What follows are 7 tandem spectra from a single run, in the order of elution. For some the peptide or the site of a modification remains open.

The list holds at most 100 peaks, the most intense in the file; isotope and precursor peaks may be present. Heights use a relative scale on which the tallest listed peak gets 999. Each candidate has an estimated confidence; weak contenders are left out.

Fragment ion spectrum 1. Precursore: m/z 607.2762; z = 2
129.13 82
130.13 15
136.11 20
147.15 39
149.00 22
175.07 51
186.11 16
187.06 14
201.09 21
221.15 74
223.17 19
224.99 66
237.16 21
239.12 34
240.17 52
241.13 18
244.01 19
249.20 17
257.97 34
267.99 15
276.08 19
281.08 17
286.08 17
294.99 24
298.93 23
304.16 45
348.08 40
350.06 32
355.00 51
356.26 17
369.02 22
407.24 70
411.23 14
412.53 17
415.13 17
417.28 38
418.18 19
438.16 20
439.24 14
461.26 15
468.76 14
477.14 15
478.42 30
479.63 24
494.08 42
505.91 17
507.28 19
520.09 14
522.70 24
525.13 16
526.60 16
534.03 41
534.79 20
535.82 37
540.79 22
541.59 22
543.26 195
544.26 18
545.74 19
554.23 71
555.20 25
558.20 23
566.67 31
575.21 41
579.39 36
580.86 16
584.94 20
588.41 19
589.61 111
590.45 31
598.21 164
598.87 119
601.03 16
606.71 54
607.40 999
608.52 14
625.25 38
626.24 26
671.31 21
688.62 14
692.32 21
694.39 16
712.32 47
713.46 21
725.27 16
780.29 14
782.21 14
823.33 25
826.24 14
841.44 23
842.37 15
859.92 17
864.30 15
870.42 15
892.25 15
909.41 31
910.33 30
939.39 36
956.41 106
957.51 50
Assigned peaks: 175.07 = y1 +R; 304.16 = y2 +E; 417.28 = y3 +L; 554.23 = y4 +H; 625.25 = y5 +A; 712.32 = y6 +S; 841.44 = y7 +T[Formyl]; 956.41 = y8 +D; 257.97 = b2 +EQ; 286.08 = y2-H2O; 823.33 = y7-H2O; 939.39 = y8-NH3; 355.00 = b3-H2O; 780.29 = b7-NH3; 892.25 = b8-H2O; 598.21 = precursor-H2O++; 555.20 = y4 M+1; 713.46 = y6 M+1; 842.37 = y7 M+1; 957.51 = y8 M+1
Leading candidate: EQDT[Formyl]SAHLER, 80% / EQDTS[Formyl]AHLER, 5%
The peaks do not settle the modification site.
Observed mass: 1212.538 Da

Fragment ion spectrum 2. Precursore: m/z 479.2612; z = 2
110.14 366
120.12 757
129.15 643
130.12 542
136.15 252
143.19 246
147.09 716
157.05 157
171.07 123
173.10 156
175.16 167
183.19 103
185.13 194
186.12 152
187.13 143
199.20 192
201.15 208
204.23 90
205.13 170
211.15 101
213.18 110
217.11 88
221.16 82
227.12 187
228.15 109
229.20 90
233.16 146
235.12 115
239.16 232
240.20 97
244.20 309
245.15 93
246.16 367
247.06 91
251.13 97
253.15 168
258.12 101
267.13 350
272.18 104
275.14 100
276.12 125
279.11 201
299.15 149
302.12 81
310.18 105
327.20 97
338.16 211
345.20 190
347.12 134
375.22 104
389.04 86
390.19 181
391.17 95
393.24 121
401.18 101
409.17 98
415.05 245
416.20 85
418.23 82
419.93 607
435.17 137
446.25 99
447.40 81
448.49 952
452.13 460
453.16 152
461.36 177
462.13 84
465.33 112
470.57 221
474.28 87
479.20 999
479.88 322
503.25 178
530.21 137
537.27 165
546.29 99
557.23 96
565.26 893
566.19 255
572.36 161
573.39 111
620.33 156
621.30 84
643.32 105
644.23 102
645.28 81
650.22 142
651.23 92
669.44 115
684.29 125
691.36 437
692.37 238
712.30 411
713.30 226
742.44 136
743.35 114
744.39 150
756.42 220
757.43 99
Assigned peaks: 147.09 = y1 +K; 246.16 = y2 +V; 393.24 = y3 +F; 620.33 = y5 +NL; 691.36 = y6 +A; 267.13 = b2 +[Formyl]-TH; 338.16 = b3 +A; 452.13 = b4 +N; 565.26 = b5 +L; 712.30 = b6 +F; 129.15 = y1-H2O; 375.22 = y3-H2O; 435.17 = b4-NH3; 239.16 = a2; 310.18 = a3; 110.14 = immonium H; 120.12 = immonium F; 453.16 = b4 M+1; 566.19 = b5 M+1; 621.30 = y5 M+1; 692.37 = y6 M+1; 713.30 = b6 M+1
Leading candidate: [Formyl]-THANLFVK, 85%
Observed mass: 956.508 Da

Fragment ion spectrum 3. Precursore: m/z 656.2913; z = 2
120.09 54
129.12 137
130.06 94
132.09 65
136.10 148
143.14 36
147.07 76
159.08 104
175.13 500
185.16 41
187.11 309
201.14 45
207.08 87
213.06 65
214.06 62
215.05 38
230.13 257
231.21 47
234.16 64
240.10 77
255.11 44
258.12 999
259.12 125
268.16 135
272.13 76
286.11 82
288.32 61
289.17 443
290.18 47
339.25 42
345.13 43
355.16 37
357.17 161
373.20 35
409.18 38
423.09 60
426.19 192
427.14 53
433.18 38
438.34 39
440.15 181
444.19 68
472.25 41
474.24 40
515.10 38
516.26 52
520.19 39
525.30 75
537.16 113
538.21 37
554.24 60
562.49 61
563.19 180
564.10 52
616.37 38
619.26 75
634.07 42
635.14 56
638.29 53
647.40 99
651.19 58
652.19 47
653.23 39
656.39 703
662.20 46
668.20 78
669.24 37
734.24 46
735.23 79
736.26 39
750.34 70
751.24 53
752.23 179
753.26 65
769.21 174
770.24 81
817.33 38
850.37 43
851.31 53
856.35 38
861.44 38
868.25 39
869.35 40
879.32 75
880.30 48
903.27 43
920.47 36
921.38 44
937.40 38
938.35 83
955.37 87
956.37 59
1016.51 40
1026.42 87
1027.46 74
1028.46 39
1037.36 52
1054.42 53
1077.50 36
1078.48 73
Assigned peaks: 175.13 = y1 +R; 289.17 = y2 +N; 440.15 = y3 +C[Trioxidation]; 554.24 = y4 +N; 668.20 = y5 +N; 769.21 = y6 +T; 868.25 = y7 +V; 955.37 = y8 +S; 1054.42 = y9 +V; 258.12 = b2 +AW; 357.17 = b3 +V; 444.19 = b4 +S; 272.13 = y2-NH3; 423.09 = y3-NH3; 537.16 = y4-NH3; 651.19 = y5-NH3; 752.23 = y6-NH3; 850.37 = y7-H2O; 851.31 = y7-NH3; 937.40 = y8-H2O; 938.35 = y8-NH3; 240.10 = b2-H2O; 339.25 = b3-H2O; 426.19 = b4-H2O; 525.30 = b5-H2O; 230.13 = a2; 616.37 = a6; 647.40 = precursor-H2O++; 159.08 = immonium W; 427.14 = b4-H2O M+1; 538.21 = y4-NH3 M+1; 669.24 = y5 M+1; 753.26 = y6-NH3 M+1; 770.24 = y6 M+1; 956.37 = y8 M+1
Leading candidate: AWVSVTNNC[Trioxidation]NR, 90%
Observed mass: 1310.568 Da

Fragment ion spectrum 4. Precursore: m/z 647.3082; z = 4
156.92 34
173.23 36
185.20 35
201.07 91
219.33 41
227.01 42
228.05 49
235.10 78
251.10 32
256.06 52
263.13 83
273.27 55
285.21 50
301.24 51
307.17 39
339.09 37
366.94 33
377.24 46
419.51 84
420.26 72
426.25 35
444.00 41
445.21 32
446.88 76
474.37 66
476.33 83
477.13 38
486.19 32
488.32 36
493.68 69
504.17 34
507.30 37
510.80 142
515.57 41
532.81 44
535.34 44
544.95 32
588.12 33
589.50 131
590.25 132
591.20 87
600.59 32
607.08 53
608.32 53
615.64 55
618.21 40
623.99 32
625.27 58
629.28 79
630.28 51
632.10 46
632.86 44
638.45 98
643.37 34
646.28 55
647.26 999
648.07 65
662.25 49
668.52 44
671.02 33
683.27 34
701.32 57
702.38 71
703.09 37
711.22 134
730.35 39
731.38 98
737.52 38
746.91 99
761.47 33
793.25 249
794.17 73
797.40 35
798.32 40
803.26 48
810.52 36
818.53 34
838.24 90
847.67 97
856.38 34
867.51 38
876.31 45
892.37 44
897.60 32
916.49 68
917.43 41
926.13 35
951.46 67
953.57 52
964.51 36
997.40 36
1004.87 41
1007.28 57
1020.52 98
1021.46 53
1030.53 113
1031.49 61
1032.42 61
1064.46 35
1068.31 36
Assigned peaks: 307.17 = y2 +C[Carbamidomethyl]K; 607.08 = y4 +YH; 793.25 = y6 +GE; 892.37 = y7 +V; 446.88 = y7++; 1007.28 = y8 +D; 761.47 = y13++; 629.28 = y16+++ +HIL; 285.21 = b2 +HF; 201.07 = b3++ +D; 588.12 = b5 +TS; 701.32 = b6 +L; 838.24 = b7 +H; 951.46 = b8 +I; 476.33 = b8++; 1064.46 = b9 +L; 532.81 = b9++; 711.22 = b12++ +NLE; 847.67 = b15++ +ASD; 683.27 = b6-H2O; 590.25 = y4-NH3 or b10++; 794.17 = y6 M+1
Leading candidate: HFDTSLHILNLEASDVGEYHC[Carbamidomethyl]K with an M+1 precursor, 45% / HFDTSLHILN[Deamidated]LEASDVGEYHC[Carbamidomethyl]K, 40%
A deamidated peptide is hard to tell from a heavier isotope of the unmodified one.
Observed mass: 2585.204 Da (M+1 peak)

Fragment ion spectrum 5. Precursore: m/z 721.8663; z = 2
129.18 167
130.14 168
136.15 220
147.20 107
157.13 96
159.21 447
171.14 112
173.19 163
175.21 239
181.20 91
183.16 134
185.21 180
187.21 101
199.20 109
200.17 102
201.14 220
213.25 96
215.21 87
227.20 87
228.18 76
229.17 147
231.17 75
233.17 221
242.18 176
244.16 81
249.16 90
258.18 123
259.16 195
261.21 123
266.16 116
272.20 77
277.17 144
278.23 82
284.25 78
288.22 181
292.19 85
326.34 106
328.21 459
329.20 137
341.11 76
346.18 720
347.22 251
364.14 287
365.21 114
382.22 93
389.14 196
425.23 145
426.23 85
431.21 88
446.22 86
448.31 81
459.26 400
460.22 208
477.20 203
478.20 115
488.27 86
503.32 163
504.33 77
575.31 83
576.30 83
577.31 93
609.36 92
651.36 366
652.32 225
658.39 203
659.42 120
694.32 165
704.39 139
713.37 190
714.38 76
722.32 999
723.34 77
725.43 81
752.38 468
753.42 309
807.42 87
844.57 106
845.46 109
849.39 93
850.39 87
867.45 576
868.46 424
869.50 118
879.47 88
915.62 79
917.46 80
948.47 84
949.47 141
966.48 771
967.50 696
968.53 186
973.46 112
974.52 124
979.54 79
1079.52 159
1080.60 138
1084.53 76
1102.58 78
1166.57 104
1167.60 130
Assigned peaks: 175.21 = y1 +R; 288.22 = y2 +L; 425.23 = y3 +H; 651.36 = y5 +PE; 752.38 = y6 +T; 867.45 = y7 +D; 966.48 = y8 +V; 1079.52 = y9 +I; 1166.57 = y10 +S; 277.17 = b2 +[Formyl]-FT; 364.14 = b3 +S; 477.20 = b4 +I; 576.30 = b5 +V; 157.13 = y1-H2O; 849.39 = y7-H2O; 948.47 = y8-H2O; 949.47 = y8-NH3; 259.16 = b2-H2O; 346.18 = b3-H2O; 459.26 = b4-H2O; 249.16 = a2; 1080.60 = y9 M+1
Leading candidate: [Formyl]-FTSIVDTPEHLR, 75% / FT[Formyl]SIVDTPEHLR, 5%
The peaks do not settle the modification site.
Observed mass: 1441.718 Da

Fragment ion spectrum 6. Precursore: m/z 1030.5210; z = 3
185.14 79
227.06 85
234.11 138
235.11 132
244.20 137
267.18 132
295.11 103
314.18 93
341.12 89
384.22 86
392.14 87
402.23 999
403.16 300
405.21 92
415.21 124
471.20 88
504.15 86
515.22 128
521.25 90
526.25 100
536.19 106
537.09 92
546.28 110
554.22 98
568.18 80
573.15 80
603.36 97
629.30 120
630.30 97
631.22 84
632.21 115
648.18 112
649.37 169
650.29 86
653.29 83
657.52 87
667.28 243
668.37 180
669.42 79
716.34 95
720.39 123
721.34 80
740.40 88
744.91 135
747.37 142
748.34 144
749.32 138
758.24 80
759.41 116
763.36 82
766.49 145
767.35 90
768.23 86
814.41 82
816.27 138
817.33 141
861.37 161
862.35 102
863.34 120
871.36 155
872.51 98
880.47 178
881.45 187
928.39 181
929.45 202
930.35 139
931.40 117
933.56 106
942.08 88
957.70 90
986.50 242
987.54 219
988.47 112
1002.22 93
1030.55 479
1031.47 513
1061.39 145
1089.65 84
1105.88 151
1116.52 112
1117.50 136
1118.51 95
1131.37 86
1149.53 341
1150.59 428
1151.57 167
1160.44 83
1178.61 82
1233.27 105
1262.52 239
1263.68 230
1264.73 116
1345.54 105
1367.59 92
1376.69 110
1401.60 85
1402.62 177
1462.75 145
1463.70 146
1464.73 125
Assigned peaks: 234.11 = y2 +SK; 402.23 = y4 +PA; 515.22 = y5 +L; 759.41 = y7 +EN[Deamidated]; 872.51 = y8 +L; 987.54 = y9 +D; 1150.59 = y10 +Y; 1263.68 = y11 +L; 1376.69 = y12 +L; 1463.70 = y13 +S; 554.22 = b5; 667.28 = b6 +L; 766.49 = b7 +V; 880.47 = b8 +N; 649.37 = b6-H2O; 526.25 = a5; 403.16 = y4 M+1; 650.29 = b6-H2O M+1; 767.35 = b7 M+1; 988.47 = y9 M+1; 1151.57 = y10 M+1; 1264.73 = y11 M+1; 1464.73 = y13 M+1
Leading candidate: VYGSFLVNPESGYNVSLLYDLEN[Deamidated]LPASK, 45% / VYGSFLVNPESGYN[Deamidated]VSLLYDLENLPASK, 20% / VYGSFLVNPESGYNVSLLYDLENLPASK with an M+1 precursor, 15%
Observed mass: 3088.541 Da

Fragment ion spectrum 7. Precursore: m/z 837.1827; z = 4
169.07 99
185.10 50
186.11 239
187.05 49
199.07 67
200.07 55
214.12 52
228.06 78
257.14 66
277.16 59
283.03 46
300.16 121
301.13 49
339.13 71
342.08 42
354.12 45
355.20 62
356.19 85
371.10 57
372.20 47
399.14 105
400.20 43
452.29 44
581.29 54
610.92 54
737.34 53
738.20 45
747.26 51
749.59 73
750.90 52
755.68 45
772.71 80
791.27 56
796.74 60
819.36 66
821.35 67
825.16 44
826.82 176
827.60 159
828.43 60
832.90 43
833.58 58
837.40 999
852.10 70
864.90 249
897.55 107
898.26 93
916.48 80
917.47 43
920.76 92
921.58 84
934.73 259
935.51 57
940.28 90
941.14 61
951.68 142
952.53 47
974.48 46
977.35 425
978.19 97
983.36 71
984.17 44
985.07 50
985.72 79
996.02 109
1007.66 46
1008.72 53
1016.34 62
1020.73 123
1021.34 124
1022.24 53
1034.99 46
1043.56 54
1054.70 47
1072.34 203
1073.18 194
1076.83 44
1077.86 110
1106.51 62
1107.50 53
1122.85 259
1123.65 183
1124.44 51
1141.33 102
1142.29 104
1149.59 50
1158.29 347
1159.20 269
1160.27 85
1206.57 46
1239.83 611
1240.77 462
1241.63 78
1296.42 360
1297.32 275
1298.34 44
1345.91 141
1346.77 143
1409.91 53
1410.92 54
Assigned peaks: 852.10 = y13++; 951.68 = y15++ +AK; 1043.56 = y17++ +AL; 1072.34 = y18++ +G; 1122.85 = y19++ +T; 1158.29 = y20++ +A; 772.71 = y20+++; 1239.83 = y21++ +Y; 1296.42 = y22++ +I; 864.90 = y22+++; 1345.91 = y23++ +V; 1409.91 = y24++ +Q; 940.28 = y24+++; 186.11 = b2 +GQ; 300.16 = b3 +N; 399.14 = b4 +V; 169.07 = b2-NH3; 283.03 = b3-NH3; 737.34 = b7-NH3
Leading candidate: GQNVQQVIYATGALAKAVYERMFNWMVTR with an M+1 precursor, 50% / GQNVQ[Deamidated]QVIYATGALAKAVYERMFNWMVTR, 15% / GQNVQQ[Deamidated]VIYATGALAKAVYERMFNWMVTR, 10%
Observed mass: 3344.702 Da (M+1 peak)

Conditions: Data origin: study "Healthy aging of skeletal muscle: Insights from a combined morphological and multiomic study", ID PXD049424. The origin of the sample is Homo sapiens. Recorded for this sample: material: skeletal muscle biopsy; clinical group: healthy (no neuromuscular disorder); extract: whole tissue protein lysate, tryptic digest. Peptides were generated by digestion with trypsin. MS instrument: Orbitrap Fusion Lumos | fragmentation: HCD. The fragment scans are low resolution (about ±0.5 m/z).